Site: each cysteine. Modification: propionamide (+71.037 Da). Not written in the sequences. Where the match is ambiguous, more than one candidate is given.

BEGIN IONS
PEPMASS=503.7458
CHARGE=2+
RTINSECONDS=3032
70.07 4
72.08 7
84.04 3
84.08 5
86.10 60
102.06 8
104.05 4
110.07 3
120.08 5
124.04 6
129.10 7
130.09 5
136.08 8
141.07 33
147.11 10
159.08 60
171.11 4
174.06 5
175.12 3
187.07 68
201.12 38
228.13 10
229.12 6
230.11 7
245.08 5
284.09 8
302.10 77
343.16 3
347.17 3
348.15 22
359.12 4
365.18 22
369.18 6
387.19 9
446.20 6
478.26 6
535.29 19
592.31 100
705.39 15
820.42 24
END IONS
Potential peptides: {"GEDIGGLW(diox)K": "90%"}
Modifications: dioxidation on W8
Chemical formula: C44H67N11O16
Monoisotopic mass: 1005.4767 Da
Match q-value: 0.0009
Species: Bos taurus
Neutral mass: 1005.477 Da
Residues the ladder does not order: G1-E2
Ions assigned: 147.11 y1 | 365.18 y2 | 478.26 y3 | 535.29 y4 | 592.31 y5 | 705.39 y6 | 820.42 y7 | 187.07 b2 | 302.10 b3 | 129.10 y1-H2O | 130.09 y1-NH3 | 347.17 y2-H2O | 348.15 y2-NH3 | 284.09 b3-H2O | 159.08 a2 | 171.11 internal IG | 201.12 internal DI-CO | 228.13 internal IGG | 229.12 internal DI | 245.08 internal ED | 343.16 internal DIGG | 446.20 internal GGLW(diox) | 84.04 imm(E-H2O) | 84.08 imm(K-NH3) | 86.10 imm(L/I) | 102.06 imm(E)

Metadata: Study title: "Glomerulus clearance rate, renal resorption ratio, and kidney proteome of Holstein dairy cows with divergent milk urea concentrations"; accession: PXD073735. Sample species: Bos taurus. Sample details: strain: German Holstein; material: kidney cortex and medulla; medium: total mixed ration, 15% crude protein. Digested with trypsin. The data come from Q Exactive HF.